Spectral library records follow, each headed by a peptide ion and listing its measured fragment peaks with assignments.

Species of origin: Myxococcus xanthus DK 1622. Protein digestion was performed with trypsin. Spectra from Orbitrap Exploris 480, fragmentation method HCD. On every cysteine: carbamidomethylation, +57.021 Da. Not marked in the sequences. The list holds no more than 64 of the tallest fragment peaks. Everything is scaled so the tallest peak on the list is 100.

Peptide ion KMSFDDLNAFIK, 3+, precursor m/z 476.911
260.145 10 b2
260.197 22 y2
261.158 3
263.104 3
263.139 4
264.142 4
265.155 3
275.173 9
279.170 4
279.649 4
283.145 40
311.141 9
313.155 8
316.171 4
332.198 5 int AFI
333.156 28 int NAF
345.224 7
346.144 4
347.174 7 b3
350.136 6 int SFD
361.236 4
369.122 3
373.191 3
378.130 5 int FDD
387.190 3
401.220 4
407.267 18 y3
410.710 12
418.251 4
422.238 13
446.242 6 int LNAF
465.166 7
494.241 11 b4
508.290 15
535.329 10
575.318 15 y5-NH3
579.326 30
592.346 63 y5
594.343 4
596.202 6
603.317 7
605.827 4
606.362 28
609.269 19 b5
623.821 4
648.297 3
649.347 5
688.406 3 y6-NH3
705.432 9 y6
706.290 9 b6-H2O
707.279 3 b6-NH3
710.366 100
710.526 4
720.437 3
723.419 4
724.297 87 b6
726.293 5
737.404 42
803.425 4 y7-NH3
820.466 5 y7
821.398 14
837.390 9 b7
838.415 12
1063.591 4
Probability correct: 99%

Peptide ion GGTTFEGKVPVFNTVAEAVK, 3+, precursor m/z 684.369
262.119 8
271.140 9
277.118 14
281.125 12
285.193 10 int GKV
297.156 9 int EGK-H2O
299.135 31 b4-H2O
300.156 45
312.228 12
315.166 12 int EGK
317.218 10 y3
348.156 18
396.225 9
414.235 20 int EGKV
419.196 8
428.196 9
446.203 8 b5-H2O
446.263 7 y4
447.216 9
458.312 9
462.234 28
478.748 13 b10-H2O++
487.751 12 b10++
517.300 29 y5
535.758 8
561.303 21
576.274 23
579.316 9 y11-NH3++
587.828 27 y11++
616.369 31 y6
634.680 8
717.414 27 y7
723.344 54
729.921 14 y14++
778.373 11 b8
785.943 8
794.347 10
794.453 8
794.946 11
814.432 9 y8-NH3
831.458 46 y8
834.382 22
852.388 65
859.441 17 b9-H2O
867.976 15 y16++
869.906 24
870.894 11
877.442 38 b9
893.410 12
918.491 9 y17++
919.442 32
923.425 94
945.461 69
961.504 10 y9-NH3
978.529 41 y9
1044.534 8
1070.495 100
1073.567 20 b11
1157.635 13 y11-NH3
1174.648 81 y11
1181.543 17
1199.536 73
1270.573 41
1273.728 8 y12
Probability correct: 90%

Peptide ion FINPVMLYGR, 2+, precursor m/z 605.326
256.167 9
261.160 43 b2
274.178 7
287.176 14
290.152 4
294.147 4
297.220 5
298.216 7
311.174 8 int NPV
324.229 5
325.215 8
329.181 15
332.197 100
357.176 14
358.215 6
369.251 7
375.203 10 b3
395.203 7 y3
403.234 23
417.287 18
418.230 12 y7++
421.245 6
427.790 27
442.211 4 int NPVM
445.282 15
458.225 9
471.296 9
475.251 7 y8++
488.327 9
489.275 4
494.340 4
508.289 12 y4
516.317 13
531.350 12
556.810 4
575.353 6
590.333 12
596.338 4
600.292 7
607.424 4
639.327 27 y5
644.439 8
661.364 17
670.381 7
692.337 5
738.399 13 y6
748.886 4
749.376 4
757.519 4
771.402 8
772.404 8
774.448 6
830.413 6
835.450 84 y7
854.571 91
854.775 4
885.491 5
949.492 62 y8
960.471 4
1017.544 4
1040.639 56
1040.897 4
1073.550 6
1074.560 7
Probability correct: 99%